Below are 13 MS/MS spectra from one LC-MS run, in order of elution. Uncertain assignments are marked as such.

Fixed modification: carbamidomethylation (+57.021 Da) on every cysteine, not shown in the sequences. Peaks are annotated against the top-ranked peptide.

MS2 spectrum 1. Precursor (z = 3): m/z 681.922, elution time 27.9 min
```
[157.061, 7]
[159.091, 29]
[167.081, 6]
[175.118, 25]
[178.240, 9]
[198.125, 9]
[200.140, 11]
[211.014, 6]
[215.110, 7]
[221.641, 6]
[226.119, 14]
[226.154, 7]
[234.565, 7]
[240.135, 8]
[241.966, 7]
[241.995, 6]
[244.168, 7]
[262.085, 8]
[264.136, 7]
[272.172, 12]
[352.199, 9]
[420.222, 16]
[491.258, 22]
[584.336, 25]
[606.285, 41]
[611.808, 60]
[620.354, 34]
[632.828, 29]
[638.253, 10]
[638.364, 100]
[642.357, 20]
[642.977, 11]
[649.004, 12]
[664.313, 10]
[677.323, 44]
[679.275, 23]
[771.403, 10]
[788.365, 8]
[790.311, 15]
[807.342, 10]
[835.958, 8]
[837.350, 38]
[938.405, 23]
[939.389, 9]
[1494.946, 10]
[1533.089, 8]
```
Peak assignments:
159.091,immonium W
175.118,y1
200.140,b2
215.110,y2-NH3
420.222,y4
491.258,y5
606.285,y6
638.253,b6
677.323,y7
837.350,y8
938.405,y9
Sequences that fit:
#1 AKS[+79.9663]PSSDS[+79.9663]WTCADASTGR [weak]
#2 AKS[+79.9663]PSS[+79.9663]DSWTCADASTGR [very weak]
#3 AKSPS[+79.9663]SDS[+79.9663]WTCADASTGR [very weak]
#4 AKS[+79.9663]PS[+79.9663]SDSWTCADASTGR [very weak]
These differ only in where the modification sits.

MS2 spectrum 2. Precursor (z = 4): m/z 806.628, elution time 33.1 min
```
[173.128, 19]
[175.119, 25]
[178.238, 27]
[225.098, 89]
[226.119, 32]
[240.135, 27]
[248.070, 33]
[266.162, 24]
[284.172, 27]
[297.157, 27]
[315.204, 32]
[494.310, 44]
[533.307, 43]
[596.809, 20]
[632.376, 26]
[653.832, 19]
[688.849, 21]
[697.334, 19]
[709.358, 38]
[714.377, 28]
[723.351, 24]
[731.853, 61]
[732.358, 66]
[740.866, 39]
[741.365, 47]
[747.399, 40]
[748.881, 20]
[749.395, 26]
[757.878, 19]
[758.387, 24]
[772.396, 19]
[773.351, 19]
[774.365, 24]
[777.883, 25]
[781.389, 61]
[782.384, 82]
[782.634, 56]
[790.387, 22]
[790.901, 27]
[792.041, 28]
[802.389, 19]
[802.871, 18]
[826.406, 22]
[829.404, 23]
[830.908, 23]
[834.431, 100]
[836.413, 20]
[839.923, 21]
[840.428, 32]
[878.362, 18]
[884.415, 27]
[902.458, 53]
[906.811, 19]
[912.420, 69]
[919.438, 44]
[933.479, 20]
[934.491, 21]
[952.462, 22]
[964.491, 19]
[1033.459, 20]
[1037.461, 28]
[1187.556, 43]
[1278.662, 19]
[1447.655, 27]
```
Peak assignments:
225.098,b2
266.162,y2-H2O
284.172,y2
494.310,y4
653.832,b14++
697.334,b15++
731.853,b16-H2O++
732.358,b16-NH3++
740.866,b16++
741.365,b16++ isotope
749.395,y7-H3PO4
781.389,b17-H2O++
790.387,b17++
830.908,b18-H2O++
839.923,b18++
840.428,b18++ isotope
1447.655,y14-H3PO4
Sequences that fit:
#1 HSSPVGRPSVGSASSSVVASTS[+79.9663]GSKEGS[+79.9663]PLHK [very weak]
#2 HSSPVGRPSVGSASSSVVAS[+79.9663]TSGSKEGS[+79.9663]PLHK [very weak]
#3 HSSPVGRPSVGSASSSVVASTSGS[+79.9663]KEGS[+79.9663]PLHK [very weak]
#4 HSSPVGRPSVGSASSSVVAST[+79.9663]SGSKEGS[+79.9663]PLHK [very weak]
These differ only in where the modification sits.

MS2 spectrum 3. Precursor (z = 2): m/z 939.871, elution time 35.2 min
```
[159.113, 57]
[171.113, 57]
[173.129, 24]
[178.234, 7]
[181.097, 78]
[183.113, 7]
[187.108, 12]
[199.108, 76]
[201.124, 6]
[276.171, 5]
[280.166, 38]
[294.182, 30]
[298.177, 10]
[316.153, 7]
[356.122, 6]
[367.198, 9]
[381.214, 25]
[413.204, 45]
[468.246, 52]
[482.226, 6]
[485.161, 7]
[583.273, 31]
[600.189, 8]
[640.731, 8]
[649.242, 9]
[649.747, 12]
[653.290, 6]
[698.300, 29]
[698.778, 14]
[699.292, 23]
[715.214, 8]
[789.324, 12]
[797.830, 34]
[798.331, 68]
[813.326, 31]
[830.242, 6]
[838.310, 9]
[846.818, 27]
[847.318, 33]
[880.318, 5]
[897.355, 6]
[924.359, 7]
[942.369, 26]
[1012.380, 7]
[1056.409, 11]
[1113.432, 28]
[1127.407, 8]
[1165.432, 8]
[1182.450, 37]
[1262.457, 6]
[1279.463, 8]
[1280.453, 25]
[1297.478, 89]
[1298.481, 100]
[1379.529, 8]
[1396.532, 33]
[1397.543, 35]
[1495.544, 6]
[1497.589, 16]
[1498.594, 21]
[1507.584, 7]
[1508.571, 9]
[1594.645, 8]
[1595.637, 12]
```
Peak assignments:
159.113,a2
171.113,internal PT-CO
173.129,internal TV-CO
181.097,internal PT-H2O
183.113,internal TV-H2O
187.108,b2
199.108,internal PT
201.124,internal TV
276.171,y2-H2O
280.166,internal VPT-H2O
294.182,y2
298.177,internal VPT
316.153,internal TVD
367.198,b4-H2O
381.214,y3
413.204,internal PTVD
468.246,y4
583.273,y5
649.242,y12-H3PO4++
649.747,y12-H3PO4++ isotope
698.300,y6
698.778,y13-H3PO4++
797.830,y15-H3PO4++
813.326,y7
838.310,y15-NH3++
846.818,y15++
847.318,y15++ isotope
924.359,y8-H2O
942.369,y8
1056.409,y9
1113.432,y10
1182.450,y11-H3PO4
1297.478,y12-H3PO4
1298.481,y12-H3PO4 isotope
1497.589,y14-H3PO4
1498.594,y14-H3PO4 isotope
1594.645,y15-H3PO4
1595.637,y15-H3PO4 isotope
Sequences that fit:
#1 SVPTVDS[+79.9663]GNEDDDSSFK [very strong]

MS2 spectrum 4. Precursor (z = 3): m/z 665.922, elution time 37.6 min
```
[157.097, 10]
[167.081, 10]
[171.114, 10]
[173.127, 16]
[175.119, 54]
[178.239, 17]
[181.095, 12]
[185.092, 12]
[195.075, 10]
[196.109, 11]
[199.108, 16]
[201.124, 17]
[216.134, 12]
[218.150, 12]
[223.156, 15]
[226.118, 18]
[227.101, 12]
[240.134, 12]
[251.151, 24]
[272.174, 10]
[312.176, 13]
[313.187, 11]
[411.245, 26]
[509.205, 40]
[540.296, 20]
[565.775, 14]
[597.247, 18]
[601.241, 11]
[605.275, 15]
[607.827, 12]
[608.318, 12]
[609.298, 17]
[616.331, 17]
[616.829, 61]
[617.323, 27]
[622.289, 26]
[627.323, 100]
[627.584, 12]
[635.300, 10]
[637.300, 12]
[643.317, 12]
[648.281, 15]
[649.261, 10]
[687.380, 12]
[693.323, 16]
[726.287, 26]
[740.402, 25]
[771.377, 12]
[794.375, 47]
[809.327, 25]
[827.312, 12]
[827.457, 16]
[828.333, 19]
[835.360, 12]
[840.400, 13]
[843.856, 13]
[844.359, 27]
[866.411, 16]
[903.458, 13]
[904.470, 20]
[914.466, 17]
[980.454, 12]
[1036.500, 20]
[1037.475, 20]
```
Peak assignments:
171.114,b2
175.119,y1
240.134,b3-H3PO4
312.176,y2
411.245,y3
540.296,y4
627.323,y5
740.402,y6
914.466,y8
Sequences that fit:
#1 IGS[+79.9663]MS[+79.9663]DESDSSLSEVHR [weak]
#2 IGS[+79.9663]MSDES[+79.9663]DSSLSEVHR [very weak]
#3 IGSMS[+79.9663]DES[+79.9663]DSSLSEVHR [very weak]
These differ only in where the modification sits.
Apparently also in the isolation window: HLDACETMGNATAICSDK, 3+, precursor 665.29. Ions: b2 251.151, y4 509.205, b5 597.247, y5 622.289, y6 693.323, b6 726.287

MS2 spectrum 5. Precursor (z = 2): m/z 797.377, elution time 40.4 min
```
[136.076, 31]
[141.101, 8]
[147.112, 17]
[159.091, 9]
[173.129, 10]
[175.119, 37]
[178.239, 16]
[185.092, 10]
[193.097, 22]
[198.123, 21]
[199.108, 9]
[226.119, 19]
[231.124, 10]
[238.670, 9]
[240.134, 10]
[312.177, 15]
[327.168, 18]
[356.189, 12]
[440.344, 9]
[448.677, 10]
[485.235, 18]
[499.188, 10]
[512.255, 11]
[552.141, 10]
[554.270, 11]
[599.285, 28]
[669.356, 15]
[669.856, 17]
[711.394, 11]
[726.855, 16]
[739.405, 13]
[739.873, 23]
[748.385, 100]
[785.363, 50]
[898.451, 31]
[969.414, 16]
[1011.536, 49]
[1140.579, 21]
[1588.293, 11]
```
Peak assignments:
159.091,immonium W
175.119,y1
312.177,y2
356.189,b4-H3PO4
485.235,b5-H3PO4
512.255,y4
599.285,y5
669.356,y11-H3PO4++
669.856,y11-H3PO4++ isotope
711.394,b7-H3PO4
748.385,p-H3PO4++
785.363,y6
898.451,y7
1011.536,y8
1140.579,y9
Sequences that fit:
#1 TGS[+79.9663]KELLWSAEHR [strong]
#2 T[+79.9663]GSKELLWSAEHR [very weak]
These differ only in where the modification sits.

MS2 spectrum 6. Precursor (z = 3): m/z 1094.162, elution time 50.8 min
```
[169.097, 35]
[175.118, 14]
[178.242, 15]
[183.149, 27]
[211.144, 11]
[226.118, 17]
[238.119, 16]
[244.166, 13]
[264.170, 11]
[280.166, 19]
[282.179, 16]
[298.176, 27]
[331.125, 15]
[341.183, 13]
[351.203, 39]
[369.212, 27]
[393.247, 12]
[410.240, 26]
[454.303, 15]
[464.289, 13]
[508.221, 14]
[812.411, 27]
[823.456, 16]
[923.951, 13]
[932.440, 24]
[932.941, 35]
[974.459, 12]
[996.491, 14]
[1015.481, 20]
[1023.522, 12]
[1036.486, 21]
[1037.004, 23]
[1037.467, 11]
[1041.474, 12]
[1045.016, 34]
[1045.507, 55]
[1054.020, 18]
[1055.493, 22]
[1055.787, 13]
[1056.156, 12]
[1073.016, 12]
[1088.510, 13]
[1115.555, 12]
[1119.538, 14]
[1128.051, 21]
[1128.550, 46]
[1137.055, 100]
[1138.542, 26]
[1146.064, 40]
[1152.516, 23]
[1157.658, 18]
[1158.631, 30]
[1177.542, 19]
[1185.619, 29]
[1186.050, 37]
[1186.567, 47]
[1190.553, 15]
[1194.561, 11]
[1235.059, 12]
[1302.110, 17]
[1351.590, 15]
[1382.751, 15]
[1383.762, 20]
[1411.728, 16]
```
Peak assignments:
169.097,b2
244.166,y2
264.170,b3-H2O
280.166,internal PIS-H2O
282.179,b3
298.176,internal PIS
331.125,internal SQD
351.203,b4-H2O
369.212,b4
410.240,y4-H3PO4
464.289,b5-H2O
508.221,y4
812.411,b8
1036.486,y8
1054.020,y20-H3PO4++
1115.555,y9-H2O
1186.050,y22-H3PO4++
1190.553,y10
1235.059,y22++
Sequences that fit:
#1 APISLSQDPS[+79.9663]PPLNGSTTSCGPDRRTPS[+79.9663]PK [weak]
#2 APISLSQDPSPPLNGSTTSCGPDRRT[+79.9663]PS[+79.9663]PK [very weak]
#3 APISLSQDPS[+79.9663]PPLNGSTTSCGPDRRT[+79.9663]PSPK [very weak]
These differ only in where the modification sits.

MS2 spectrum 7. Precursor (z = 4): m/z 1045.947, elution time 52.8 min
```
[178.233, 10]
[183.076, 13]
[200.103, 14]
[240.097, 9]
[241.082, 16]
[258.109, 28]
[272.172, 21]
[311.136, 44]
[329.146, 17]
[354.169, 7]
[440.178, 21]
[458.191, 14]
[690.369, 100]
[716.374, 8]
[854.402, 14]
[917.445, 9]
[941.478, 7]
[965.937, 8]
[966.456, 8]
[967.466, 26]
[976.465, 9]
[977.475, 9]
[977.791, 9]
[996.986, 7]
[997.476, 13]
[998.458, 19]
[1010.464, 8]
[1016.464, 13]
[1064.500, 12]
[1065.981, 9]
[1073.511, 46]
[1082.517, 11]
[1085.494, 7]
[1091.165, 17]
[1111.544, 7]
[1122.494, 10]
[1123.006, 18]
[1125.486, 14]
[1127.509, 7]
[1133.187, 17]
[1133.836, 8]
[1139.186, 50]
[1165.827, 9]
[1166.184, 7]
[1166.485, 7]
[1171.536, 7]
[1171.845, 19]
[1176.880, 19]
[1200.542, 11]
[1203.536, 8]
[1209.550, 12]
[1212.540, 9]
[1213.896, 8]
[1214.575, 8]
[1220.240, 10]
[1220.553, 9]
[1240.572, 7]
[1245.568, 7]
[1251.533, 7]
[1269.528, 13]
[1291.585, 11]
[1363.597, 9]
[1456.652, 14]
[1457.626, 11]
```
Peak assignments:
183.076,b2-H2O
272.172,y2
311.136,b3-H2O
329.146,b3
440.178,b4-H2O
458.191,b4
690.369,y6
965.937,y17++
967.466,y18-H3PO4++
1016.464,y18++
1073.511,y20-H3PO4++
1122.494,y20++
Sequences that fit:
#1 EAQELGS[+79.9663]PEDRLQDSSDPDTGSEEEVSSRLS[+79.9663]PPHSPR [very weak]
#2 EAQELGSPEDRLQDS[+79.9663]SDPDTGSEEEVSSRLS[+79.9663]PPHSPR [very weak]
#3 EAQELGS[+79.9663]PEDRLQDSSDPDTGSEEEVSS[+79.9663]RLSPPHSPR [very weak]
#4 EAQELGS[+79.9663]PEDRLQDSSDPDTGS[+79.9663]EEEVSSRLSPPHSPR [very weak]
These differ only in where the modification sits.

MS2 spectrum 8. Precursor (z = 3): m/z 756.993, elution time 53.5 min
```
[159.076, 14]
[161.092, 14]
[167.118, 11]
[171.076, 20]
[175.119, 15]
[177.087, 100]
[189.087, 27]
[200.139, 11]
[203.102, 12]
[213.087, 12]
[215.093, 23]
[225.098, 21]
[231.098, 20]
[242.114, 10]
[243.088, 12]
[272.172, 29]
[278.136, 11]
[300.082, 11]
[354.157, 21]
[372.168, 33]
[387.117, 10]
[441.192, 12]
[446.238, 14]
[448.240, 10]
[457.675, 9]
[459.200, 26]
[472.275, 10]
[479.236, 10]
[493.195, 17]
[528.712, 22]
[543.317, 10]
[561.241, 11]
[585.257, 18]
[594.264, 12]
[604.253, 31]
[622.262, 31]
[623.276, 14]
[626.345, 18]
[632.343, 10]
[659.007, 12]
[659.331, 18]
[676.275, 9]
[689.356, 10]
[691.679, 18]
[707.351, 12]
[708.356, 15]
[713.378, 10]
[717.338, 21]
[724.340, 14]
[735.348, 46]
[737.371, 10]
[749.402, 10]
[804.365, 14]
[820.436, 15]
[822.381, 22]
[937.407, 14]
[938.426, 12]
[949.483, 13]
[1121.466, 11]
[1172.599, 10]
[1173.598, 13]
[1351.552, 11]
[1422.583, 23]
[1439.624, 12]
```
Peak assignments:
159.076,y2-H2O
161.092,internal TS-CO
171.076,internal TS-H2O
177.087,y2
189.087,internal TS
200.139,internal AK
203.102,internal TE-CO
213.087,internal TE-H2O
225.098,internal SH
231.098,internal TE
278.136,y3
354.157,b3-H2O
372.168,b3
441.192,b4-H2O
459.200,b4
472.275,internal KLTE
604.253,b5-H2O
622.262,b5
676.275,b12-H3PO4++
707.351,a6
717.338,b6-H2O
724.340,p-H3PO4+++
735.348,b6
749.402,y7
804.365,b7-H2O
820.436,y8
822.381,b7
937.407,b8
949.483,y9
1121.466,b10-H3PO4
1351.552,b12-H3PO4
1422.583,b13-H3PO4
Sequences that fit:
#1 FSHSYLSDS[+79.9663]DTEAKLTETSA [strong]
#2 FSHSYLSDSDT[+79.9663]EAKLTETSA [very weak]
These differ only in where the modification sits.

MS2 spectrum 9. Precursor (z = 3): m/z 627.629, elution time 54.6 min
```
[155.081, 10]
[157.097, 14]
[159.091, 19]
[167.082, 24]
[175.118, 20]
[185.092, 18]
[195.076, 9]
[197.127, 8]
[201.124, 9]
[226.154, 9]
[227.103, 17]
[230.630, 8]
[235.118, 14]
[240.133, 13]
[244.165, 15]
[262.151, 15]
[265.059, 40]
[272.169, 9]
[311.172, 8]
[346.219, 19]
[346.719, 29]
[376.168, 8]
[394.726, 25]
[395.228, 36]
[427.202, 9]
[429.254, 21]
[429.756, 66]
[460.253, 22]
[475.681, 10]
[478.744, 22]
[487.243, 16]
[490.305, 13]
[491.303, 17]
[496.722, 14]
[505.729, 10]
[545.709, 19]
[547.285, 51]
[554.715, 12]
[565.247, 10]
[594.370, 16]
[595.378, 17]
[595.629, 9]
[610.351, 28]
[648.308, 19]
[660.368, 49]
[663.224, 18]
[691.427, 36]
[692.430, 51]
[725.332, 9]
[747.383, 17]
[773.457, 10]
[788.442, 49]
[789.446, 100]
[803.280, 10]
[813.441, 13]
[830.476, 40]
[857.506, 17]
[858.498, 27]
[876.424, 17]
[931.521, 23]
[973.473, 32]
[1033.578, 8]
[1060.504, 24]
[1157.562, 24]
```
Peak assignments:
159.091,immonium W
175.118,y1
230.630,y4++
376.168,b6-H3PO4++
460.253,y4
475.681,b7++
505.729,b9-H3PO4++
545.709,b9-H2O++
547.285,y5
554.715,b9++
565.247,b5-H3PO4
660.368,y6
663.224,b5
773.457,y7
813.441,y8-NH3
830.476,y8
931.521,y9
Sequences that fit:
#1 RS[+79.9663]SHDWTTGLLSPSTR [weak]
#2 RSS[+79.9663]HDWTTGLLSPSTR [weak]
These differ only in where the modification sits.

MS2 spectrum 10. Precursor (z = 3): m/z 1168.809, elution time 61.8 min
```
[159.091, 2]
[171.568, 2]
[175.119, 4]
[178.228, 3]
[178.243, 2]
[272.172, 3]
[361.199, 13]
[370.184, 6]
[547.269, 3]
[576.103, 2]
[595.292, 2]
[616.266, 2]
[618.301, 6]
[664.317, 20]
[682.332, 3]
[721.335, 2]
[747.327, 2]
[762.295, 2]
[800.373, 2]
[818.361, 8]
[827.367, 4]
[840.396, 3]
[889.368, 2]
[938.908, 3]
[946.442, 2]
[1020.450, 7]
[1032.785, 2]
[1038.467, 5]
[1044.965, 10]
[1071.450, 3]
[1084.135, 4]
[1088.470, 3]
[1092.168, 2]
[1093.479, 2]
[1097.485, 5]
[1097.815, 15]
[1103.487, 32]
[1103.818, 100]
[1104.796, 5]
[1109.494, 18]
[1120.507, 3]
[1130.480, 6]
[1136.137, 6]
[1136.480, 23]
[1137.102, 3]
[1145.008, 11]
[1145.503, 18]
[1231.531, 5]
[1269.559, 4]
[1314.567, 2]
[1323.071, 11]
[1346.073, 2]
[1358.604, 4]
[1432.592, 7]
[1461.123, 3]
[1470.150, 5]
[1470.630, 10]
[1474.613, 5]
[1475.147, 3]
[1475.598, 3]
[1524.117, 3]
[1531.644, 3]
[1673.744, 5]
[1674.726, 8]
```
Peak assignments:
159.091,immonium W
175.119,y1
361.199,y2
370.184,b4-H3PO4
547.269,y4
595.292,b6-H3PO4
618.301,y5
762.295,b7-H3PO4
800.373,y7-H2O
946.442,y8
1044.965,y18++
1109.494,y9
1136.137,p-H3PO4+++
1136.480,y20-NH3++
1145.008,y20++
1145.503,y20++ isotope
1314.567,y24-NH3++
1323.071,y24++
1432.592,y11
1470.150,y27-H3PO4++
1531.644,y12
1673.744,y14
Sequences that fit:
#1 S[+79.9663]GSRPQS[+79.9663]PSGDAESRGDAAVYCYQAEAGEWR [moderate]
#2 SGS[+79.9663]RPQS[+79.9663]PSGDAESRGDAAVYCYQAEAGEWR [very weak]
These differ only in where the modification sits.

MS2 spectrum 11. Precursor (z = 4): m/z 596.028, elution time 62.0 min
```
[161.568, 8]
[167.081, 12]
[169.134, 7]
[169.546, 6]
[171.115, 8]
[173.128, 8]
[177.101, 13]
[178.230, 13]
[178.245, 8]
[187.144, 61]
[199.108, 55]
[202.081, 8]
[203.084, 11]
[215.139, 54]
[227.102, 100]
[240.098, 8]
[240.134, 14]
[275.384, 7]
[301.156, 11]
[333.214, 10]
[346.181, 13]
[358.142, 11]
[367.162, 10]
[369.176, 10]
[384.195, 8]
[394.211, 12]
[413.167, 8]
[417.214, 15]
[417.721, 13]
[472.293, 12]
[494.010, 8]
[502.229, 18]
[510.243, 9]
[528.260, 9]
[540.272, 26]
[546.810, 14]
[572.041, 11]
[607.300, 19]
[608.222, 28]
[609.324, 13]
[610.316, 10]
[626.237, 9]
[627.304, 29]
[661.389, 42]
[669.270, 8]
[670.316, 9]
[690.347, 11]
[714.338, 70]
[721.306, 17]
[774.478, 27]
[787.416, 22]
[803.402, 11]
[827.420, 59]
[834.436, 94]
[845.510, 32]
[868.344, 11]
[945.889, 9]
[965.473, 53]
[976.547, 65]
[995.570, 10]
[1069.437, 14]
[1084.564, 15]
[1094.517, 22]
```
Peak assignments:
384.195,b4-H3PO4
528.260,b6-H3PO4
540.272,y4
607.300,y11++
608.222,b6-H2O
626.237,b6
627.304,y5
669.270,b13-NH3++
714.338,y6
721.306,b14++
827.420,y7
868.344,b8
1069.437,b10
1084.564,y10
Sequences that fit:
#1 RS[+79.9663]SAGSLESNVEGSIISSPHMR [weak]
#2 RSS[+79.9663]AGSLESNVEGSIISSPHMR [weak]
These differ only in where the modification sits.

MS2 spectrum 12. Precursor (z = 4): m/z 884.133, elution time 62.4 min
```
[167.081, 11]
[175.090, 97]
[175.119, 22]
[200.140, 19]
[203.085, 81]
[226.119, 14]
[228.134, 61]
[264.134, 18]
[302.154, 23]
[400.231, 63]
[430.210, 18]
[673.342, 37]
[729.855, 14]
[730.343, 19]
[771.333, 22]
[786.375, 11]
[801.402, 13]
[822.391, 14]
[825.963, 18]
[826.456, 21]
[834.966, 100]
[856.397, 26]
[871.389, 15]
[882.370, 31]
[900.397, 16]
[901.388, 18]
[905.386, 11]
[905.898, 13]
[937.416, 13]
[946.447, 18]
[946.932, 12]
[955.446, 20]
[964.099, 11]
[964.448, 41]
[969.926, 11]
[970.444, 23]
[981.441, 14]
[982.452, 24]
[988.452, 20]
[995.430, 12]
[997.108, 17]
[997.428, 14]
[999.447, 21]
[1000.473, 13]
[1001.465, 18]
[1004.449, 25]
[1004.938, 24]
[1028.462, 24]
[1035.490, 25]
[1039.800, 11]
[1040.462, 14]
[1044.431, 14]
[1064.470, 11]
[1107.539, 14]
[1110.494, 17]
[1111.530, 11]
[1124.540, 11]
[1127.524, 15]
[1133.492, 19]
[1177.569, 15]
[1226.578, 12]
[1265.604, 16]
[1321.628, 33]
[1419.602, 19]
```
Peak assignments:
175.090,a2
175.119,y1
200.140,internal VQ-CO
203.085,b2
226.119,internal PQ
228.134,internal VQ
302.154,b3
400.231,y3
430.210,b4
673.342,y6-H3PO4
729.855,y14-H3PO4++
801.402,y7-H3PO4
905.386,y17-H3PO4++
1004.449,y19-H3PO4++
1035.490,y9-H3PO4
1044.431,y8-H2O
1133.492,y9
1177.569,y11-H3PO4
1321.628,y13-H3PO4
1419.602,y13
Sequences that fit:
#1 AMVQVSDQTMHSIPTS[+79.9663]PSHGSAAAYQGFS[+79.9663]PQR [moderate]
#2 AMVQVSDQTMHSIPTSPS[+79.9663]HGSAAAYQGFS[+79.9663]PQR [very weak]
These differ only in where the modification sits.

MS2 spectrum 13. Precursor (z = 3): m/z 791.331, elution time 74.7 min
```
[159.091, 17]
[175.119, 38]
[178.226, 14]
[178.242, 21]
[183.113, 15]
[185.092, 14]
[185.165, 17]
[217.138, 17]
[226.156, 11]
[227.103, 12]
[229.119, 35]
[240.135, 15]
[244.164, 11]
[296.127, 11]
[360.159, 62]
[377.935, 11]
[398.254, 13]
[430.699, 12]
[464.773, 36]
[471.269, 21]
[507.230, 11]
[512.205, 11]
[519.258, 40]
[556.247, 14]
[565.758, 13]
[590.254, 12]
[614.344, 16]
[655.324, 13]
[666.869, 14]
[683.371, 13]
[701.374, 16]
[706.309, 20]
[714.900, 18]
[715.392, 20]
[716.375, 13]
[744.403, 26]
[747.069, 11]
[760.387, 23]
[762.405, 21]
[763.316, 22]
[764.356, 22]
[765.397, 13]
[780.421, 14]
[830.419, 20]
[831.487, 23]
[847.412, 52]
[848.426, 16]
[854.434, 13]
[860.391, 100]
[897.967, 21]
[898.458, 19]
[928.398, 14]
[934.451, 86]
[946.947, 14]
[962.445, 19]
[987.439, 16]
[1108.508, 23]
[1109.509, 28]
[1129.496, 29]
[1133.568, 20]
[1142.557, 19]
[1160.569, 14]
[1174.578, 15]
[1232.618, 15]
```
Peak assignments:
175.119,y1
398.254,b3
614.344,b5-H3PO4
701.374,b6-H3PO4
760.387,y6
830.419,b7-H3PO4
847.412,y7
928.398,b7
934.451,y8
Sequences that fit:
#1 RQLS[+79.9663]FSEDS[+79.9663]DLSSDDILER [moderate]
#2 RQLSFS[+79.9663]EDS[+79.9663]DLSSDDILER [very weak]
These differ only in where the modification sits.

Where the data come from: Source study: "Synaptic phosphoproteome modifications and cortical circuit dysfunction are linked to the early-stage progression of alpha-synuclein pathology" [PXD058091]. The sample under study is from Mus musculus. Cortex homogenized in ammonium bicarbonate with inhibitors, acetone precipitated, reduced/alkylated (iodoethanol), barocycler trypsin digestion, C18 desalting, PolyMAC phosphopeptide enrichment; nanoLC C18 160-min gradient, Orbitrap Fusion Lumos DDA HCD. Sample details: strain: C57; material: sensorimotor cortex homogenate; treatment: monomeric alpha-synuclein (control); time: 3 months post-injection; extract: phosphopeptide enrichment (PolyMAC). Enzyme used for proteolysis: trypsin. MS instrument: Orbitrap Fusion Lumos | fragmentation: HCD.